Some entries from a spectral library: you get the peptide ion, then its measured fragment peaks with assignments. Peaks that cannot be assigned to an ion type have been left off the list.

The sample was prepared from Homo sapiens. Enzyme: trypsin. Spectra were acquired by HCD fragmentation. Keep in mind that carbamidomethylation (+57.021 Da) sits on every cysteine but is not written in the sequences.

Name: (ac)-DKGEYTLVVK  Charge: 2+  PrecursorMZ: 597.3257
129.1021 = 48 = y1-H2O
130.0862 = 15 = y1-NH3
136.0757 = 8 = imm. Y
147.1126 = 38 = y1
246.1811 = 42 = y2
268.1293 = 23 = b2-H2O
269.1147 = 7 = b2-NH3
286.1400 = 9 = b2
325.1538 = 5 = b3-H2O
343.1628 = 7 = b3
345.2503 = 15 = y3
425.2056 = 5 = b7++
458.3386 = 6 = y4
472.2088 = 8 = b4
510.2976 = 5 = y9-NH3++
518.8057 = 21 = y9++
559.3878 = 9 = y5
588.3184 = 29 = parent-H2O++
635.2757 = 6 = b5
718.3164 = 6 = b6-H2O
722.4477 = 18 = y6
736.3149 = 11 = b6
831.3892 = 11 = b7-H2O
849.3932 = 18 = b7
851.4875 = 10 = y7
908.5087 = 100 = y8
948.4645 = 17 = b8
Est. probability: 99%

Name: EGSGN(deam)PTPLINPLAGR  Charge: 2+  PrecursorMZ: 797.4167
171.1129 = 8 = internal-PT-CO
175.1196 = 1 = y1
183.1495 = 2 = internal-PL-CO
187.0717 = 1 = b2
199.1080 = 10 = internal-PT
211.1437 = 2 = internal-PL
232.1403 = 8 = y2
256.0933 = 3 = b3-H2O
260.0879 = 8 = internal-SGN(deam)
303.1778 = 4 = y3
313.1139 = 11 = b4-H2O
409.2442 = 3 = internal-PTPL
428.1414 = 19 = b5-H2O
438.2723 = 2 = internal-PLIN
446.1510 = 12 = b5
475.7943 = 28 = y9++
513.3153 = 23 = y5
565.8413 = 6 = y11-H2O++
574.8434 = 9 = y11++
626.2443 = 15 = b7-H2O
627.3570 = 35 = y6
644.2490 = 11 = b7
740.4485 = 12 = y7
788.8990 = 2 = parent-NH3++
853.5308 = 5 = y8
950.5790 = 100 = y9
1051.6256 = 7 = y10
1130.6627 = 7 = y11-H2O
1148.6805 = 69 = y11
Est. probability: 99%